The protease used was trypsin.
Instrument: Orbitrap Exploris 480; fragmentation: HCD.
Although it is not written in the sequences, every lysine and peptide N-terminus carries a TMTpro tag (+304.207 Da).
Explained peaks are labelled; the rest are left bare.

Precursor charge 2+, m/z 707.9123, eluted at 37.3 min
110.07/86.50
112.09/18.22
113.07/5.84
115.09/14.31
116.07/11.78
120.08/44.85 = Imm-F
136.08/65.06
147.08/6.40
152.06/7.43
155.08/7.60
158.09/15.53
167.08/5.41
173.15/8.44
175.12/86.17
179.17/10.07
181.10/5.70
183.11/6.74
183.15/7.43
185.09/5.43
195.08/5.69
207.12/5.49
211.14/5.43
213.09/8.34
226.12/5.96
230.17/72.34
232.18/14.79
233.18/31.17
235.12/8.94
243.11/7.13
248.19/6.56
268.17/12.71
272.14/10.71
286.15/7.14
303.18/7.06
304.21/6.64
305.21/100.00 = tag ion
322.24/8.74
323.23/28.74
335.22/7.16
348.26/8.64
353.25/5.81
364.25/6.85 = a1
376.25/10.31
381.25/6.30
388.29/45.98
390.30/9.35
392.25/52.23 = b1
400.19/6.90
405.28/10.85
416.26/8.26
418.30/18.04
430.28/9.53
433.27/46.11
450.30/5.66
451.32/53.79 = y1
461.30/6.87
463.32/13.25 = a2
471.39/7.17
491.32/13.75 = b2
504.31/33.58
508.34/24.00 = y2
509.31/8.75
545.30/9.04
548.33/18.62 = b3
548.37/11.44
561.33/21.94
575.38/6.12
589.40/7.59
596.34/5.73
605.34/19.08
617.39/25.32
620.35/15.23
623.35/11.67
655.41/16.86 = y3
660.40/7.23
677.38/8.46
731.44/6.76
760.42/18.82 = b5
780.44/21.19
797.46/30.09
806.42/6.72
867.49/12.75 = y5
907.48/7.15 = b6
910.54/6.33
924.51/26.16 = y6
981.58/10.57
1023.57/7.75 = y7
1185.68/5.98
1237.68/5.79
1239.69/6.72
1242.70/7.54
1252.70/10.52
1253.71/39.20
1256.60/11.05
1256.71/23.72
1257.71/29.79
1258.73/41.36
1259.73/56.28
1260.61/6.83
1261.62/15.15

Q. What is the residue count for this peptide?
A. 8 residues long.

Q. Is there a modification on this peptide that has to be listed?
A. No, nothing to report.

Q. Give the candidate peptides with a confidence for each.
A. SVGPDFGK (prob. 0.99)

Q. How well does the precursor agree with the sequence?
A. Expected m/z 707.9129; deviation -0.9 ppm.

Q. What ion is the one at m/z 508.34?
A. The m/z 508.34 peak is y2, meaning the last 2 residues (GK), charge 1+.

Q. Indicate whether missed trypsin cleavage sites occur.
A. Missed cleavages: none.

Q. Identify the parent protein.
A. DNA-dependent protein kinase catalytic subunit (PRKDC, P78527), residues 2695 to 2702.